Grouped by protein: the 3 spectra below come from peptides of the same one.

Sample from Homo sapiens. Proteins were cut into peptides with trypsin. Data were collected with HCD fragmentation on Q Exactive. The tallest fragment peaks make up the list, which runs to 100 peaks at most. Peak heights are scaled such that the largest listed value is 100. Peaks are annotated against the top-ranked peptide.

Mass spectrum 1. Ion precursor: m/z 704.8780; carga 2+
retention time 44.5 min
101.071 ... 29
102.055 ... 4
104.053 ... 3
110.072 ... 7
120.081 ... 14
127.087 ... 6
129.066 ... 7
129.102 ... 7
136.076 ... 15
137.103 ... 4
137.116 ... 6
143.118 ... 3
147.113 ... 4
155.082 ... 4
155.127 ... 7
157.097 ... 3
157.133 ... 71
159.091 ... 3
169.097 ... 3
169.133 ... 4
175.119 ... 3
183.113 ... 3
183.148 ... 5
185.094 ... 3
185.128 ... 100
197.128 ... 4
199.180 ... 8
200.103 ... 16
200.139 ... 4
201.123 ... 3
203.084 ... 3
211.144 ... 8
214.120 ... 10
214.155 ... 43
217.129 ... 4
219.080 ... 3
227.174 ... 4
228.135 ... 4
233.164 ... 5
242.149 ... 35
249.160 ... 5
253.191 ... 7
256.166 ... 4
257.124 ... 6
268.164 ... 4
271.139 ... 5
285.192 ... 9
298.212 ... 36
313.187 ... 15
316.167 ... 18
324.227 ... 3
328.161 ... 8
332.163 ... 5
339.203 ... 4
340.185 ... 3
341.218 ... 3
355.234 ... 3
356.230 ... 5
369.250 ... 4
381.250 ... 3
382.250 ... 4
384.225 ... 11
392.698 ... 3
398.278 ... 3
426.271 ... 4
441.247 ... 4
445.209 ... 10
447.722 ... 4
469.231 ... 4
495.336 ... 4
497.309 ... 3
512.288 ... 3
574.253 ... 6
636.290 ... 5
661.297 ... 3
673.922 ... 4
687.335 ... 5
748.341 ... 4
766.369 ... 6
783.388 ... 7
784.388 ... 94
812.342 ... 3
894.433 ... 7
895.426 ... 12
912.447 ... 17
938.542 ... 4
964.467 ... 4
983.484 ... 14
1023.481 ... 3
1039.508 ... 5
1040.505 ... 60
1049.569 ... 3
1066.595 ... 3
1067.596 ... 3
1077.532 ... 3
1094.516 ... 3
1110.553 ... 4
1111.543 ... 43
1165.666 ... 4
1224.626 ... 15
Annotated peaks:
b2 185.128
y6 784.388
a2 157.133
y9 1040.505
y10 1111.543
b3 298.212
LAG internal 242.149
immonium Q 101.071
y2 316.167
y7 912.447
AQ internal 200.103
LAGA internal 313.187
b12 1224.626
y8 983.484
y7-NH3 895.426
y3 445.209
AGAQ internal 328.161
PI internal 211.144
IL-CO internal 199.180
y7-H2O 894.433
AG internal 129.066
y4 574.253
GAQ internal 257.124
PI-CO internal 183.148
y5 687.335
QPI internal 339.203
PIEE internal 469.231
b4 369.250
y7-H2O^2+ 447.722
IL internal 227.174
immonium E 102.055
b5 426.271
y9-NH3 1023.481
a5 398.278
immonium M 104.053
b6 497.309
PIE internal 340.185
y6^2+ 392.698
y10-NH3 1094.516
ILAG internal 355.234
ID: AILAGAQPIEEMR[Label:13C(6)15N(4)]
Probability: 99%

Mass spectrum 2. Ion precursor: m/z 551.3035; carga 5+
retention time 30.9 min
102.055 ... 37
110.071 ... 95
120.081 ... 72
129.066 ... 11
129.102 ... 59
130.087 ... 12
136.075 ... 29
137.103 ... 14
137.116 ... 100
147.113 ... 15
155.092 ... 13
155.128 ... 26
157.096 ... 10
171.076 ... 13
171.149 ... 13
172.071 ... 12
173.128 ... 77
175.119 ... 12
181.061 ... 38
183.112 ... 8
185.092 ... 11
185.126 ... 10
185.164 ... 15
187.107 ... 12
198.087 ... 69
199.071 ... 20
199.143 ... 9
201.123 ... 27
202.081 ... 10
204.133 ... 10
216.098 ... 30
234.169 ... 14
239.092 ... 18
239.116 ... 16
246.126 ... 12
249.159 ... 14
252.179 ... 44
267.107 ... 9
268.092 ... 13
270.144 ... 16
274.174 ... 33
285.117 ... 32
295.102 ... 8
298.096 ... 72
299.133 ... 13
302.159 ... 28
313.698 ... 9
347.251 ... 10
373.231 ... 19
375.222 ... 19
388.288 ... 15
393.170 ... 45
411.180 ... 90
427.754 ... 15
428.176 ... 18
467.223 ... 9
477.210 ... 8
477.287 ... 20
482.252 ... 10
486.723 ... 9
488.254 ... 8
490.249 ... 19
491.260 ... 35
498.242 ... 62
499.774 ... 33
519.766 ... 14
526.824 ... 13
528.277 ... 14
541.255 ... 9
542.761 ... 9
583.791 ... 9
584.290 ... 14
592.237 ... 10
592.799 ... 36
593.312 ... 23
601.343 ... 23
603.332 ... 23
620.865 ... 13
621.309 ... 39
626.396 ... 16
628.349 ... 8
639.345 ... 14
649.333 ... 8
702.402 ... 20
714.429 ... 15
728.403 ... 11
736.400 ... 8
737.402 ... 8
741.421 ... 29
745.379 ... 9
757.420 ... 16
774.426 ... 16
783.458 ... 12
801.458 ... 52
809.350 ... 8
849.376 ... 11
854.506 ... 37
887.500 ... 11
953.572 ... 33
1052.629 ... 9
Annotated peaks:
y1-H2O 137.116
immonium H 110.071
b3 411.180
b2 298.096
b3-H2O 393.170
y2 252.179
b5 621.309
immonium E 102.055
y7 854.506
b10^2+ 592.799
y8 953.572
y6 741.421
b5-H2O^2+ 302.159
y1 155.128
y8^2+ 477.287
DTHK[Label:13C(6)15N(2)] internal 490.249
THK[Label:13C(6)15N(2)] internal 375.222
PSNE internal 428.176
b6 757.420
y5 626.396
y3 388.288
y7^2+ 427.754
y2-H2O 234.169
b10-NH3^2+ 584.290
b9-NH3^2+ 519.766
b9^2+ 528.277
PSN internal 299.133
y9^2+ 526.824
y11^2+ 620.865
y13^2+ 728.403
PLK[Label:13C(6)15N(2)] internal 347.251
IDTH internal 467.223
y9 1052.629
b10-H2O^2+ 583.791
y5^2+ 313.698
b11^2+ 649.333
ID: HC[Carbamidomethyl]IPLK[Label:13C(6)15N(2)]PSNELTNSTVVIDTHK[Label:13C(6)15N(2)]PK[Label:13C(6)15N(2)]
Probability: 99%

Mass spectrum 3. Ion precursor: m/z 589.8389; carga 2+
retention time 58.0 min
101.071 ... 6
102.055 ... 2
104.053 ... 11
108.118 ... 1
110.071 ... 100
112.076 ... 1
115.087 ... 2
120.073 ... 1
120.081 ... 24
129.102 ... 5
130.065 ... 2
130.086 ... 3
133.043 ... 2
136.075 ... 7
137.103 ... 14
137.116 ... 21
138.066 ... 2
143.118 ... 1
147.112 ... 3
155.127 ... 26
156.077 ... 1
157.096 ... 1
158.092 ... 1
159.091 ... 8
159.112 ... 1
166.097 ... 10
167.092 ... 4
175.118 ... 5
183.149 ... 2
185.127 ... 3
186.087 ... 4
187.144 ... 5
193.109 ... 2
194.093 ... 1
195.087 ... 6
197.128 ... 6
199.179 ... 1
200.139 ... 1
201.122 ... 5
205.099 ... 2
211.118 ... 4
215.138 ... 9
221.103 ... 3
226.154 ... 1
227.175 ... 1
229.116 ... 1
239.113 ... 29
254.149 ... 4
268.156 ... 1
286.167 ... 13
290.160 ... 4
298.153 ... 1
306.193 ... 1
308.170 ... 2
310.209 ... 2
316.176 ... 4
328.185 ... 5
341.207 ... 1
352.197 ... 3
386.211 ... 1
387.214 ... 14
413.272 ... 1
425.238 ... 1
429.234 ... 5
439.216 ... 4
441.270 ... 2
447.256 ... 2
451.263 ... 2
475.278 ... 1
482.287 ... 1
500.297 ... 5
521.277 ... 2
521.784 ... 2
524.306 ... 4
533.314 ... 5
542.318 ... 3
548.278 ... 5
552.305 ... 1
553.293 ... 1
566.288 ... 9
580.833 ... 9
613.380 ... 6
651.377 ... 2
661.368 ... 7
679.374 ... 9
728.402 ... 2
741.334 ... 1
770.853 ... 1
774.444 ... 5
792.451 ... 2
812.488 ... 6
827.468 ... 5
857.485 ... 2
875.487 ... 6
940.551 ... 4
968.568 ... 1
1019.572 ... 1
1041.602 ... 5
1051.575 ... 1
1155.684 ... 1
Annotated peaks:
immonium H 110.071
b2 239.113
y1 155.127
y1-H2O 137.116
y3 387.214
y2 286.167
immonium M 104.053
b6 679.374
TI internal 215.138
b5 566.288
prec-H2O^2+ 580.833
b6-H2O 661.368
TI-H2O internal 197.128
b8-H2O 875.487
y5 613.380
b5-H2O 548.278
TI-CO internal 187.144
DI-CO internal 201.122
b7-H2O 774.444
IVD internal 328.185
y7 827.468
y4 500.297
y9 1041.602
TIVD internal 429.234
y8 940.551
a2 211.118
b2-H2O 221.103
b3 352.197
b8^2+ 447.256
y6 728.402
b7 792.451
IVDI internal 441.270
b4 451.263
a6 651.377
y2-H2O 268.156
IL internal 227.175
DI internal 229.116
IL-CO internal 199.179
y4-H2O 482.287
ID: HTIVDILTMK[Label:13C(6)15N(2)]
Probability: 99%

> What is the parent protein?
Cytoskeleton-associated protein 2 (CKAP2, Q8WWK9).

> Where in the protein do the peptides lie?
HCIPLKPSNELTNSTVVIDTHKPK (99-122), AILAGAQPIEEMR (487-499), HTIVDILTMK (500-509).

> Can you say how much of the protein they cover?
The coverage comes to 47 of 683 residues, or 7%.